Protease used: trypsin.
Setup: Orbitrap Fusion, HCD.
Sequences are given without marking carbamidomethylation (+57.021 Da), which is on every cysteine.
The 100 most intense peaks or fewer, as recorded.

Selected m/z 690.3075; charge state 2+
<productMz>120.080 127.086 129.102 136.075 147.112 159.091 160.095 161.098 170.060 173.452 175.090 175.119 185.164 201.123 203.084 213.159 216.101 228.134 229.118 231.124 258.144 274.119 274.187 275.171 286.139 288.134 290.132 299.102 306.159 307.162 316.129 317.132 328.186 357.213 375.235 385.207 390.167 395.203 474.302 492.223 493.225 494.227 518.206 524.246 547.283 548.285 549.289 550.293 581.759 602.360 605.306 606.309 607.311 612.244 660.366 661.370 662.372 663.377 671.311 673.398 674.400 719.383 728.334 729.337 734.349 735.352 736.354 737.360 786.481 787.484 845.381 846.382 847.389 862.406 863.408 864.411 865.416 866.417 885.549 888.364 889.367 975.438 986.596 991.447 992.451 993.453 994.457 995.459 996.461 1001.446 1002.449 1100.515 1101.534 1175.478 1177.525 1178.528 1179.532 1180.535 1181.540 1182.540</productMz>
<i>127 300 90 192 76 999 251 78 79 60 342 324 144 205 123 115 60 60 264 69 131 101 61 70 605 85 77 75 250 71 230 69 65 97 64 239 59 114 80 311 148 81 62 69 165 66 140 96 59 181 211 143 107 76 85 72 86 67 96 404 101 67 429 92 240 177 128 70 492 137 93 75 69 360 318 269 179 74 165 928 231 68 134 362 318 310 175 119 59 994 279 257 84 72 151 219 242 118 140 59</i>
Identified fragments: 159.091 (immonium W) | 160.095 (immonium W isotope) | 161.098 (immonium W 2nd isotope) | 175.090 (a2) | 175.119 (y1) | 203.084 (b2) | 306.159 (y2) | 307.162 (y2 isotope) | 492.223 (y4) | 493.225 (y4 isotope) | 494.227 (y4 2nd isotope) | 518.206 (b4) | 605.306 (y5) | 606.309 (y5 isotope) | 607.311 (y5 2nd isotope) | 734.349 (y6) | 735.352 (y6 isotope) | 736.354 (y6 2nd isotope) | 737.360 (y6 3rd isotope) | 845.381 (y7-NH3) | 846.382 (y7-NH3 isotope) | 847.389 (y7-NH3 2nd isotope) | 862.406 (y7) | 863.408 (y7 isotope) | 864.411 (y7 2nd isotope) | 865.416 (y7 3rd isotope) | 991.447 (y8) | 992.451 (y8 isotope) | 993.453 (y8 2nd isotope) | 994.457 (y8 3rd isotope) | 1177.525 (y9) | 1178.528 (y9 isotope) | 1179.532 (y9 2nd isotope) | 1180.535 (y9 3rd isotope)
Best hit: AMWEQELGEMR
Match confidence: very high
Precursor error: -0.4 ppm
Share of listed intensity explained: 41%
Bond coverage: 8 of 10
Neutral mass: 1378.600 Da